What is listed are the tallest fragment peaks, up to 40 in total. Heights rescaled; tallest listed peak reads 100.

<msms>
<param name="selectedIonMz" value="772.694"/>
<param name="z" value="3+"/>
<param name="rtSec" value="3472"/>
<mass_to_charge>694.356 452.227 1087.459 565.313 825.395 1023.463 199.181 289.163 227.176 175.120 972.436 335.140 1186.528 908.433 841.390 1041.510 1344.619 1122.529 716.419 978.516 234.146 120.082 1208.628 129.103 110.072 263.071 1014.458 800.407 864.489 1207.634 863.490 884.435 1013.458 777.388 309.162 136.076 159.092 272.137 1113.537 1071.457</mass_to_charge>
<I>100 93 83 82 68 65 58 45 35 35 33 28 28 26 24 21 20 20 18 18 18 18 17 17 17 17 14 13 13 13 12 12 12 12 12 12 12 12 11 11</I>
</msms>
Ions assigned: [(175.120, "y1 +R"), (289.163, "y2 +N"), (452.227, "y3 +Y"), (565.313, "y4 +L"), (694.356, "y5 +E"), (825.395, "y6 +M"), (972.436, "y7 +M(ox)"), (1087.459, "y8 +D"), (1186.528, "y9 +V"), (227.176, "b2 +LL"), (272.137, "y2-NH3"), (908.433, "y7-CH4SO"), (1023.463, "y8-CH4SO"), (1122.529, "y9-CH4SO"), (1041.510, "b10-H2O"), (199.181, "a2"), (263.071, "internal DM(ox)"), (136.076, "immonium Y"), (159.092, "immonium W")]
Suggested sequence: LLSNGWETASAVDM(ox)MELYNR (0.70) or LLSNGWETASAVDMM(ox)ELYNR (0.25)
Protein match: Leucine carboxyl methyltransferase 1 (LCMT1, Q9UIC8) | Organism: Homo sapiens | Precursor neutral mass: 2315.060 Da

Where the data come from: Biological source: Homo sapiens. Cleaved with trypsin. Fragmentation method: HCD.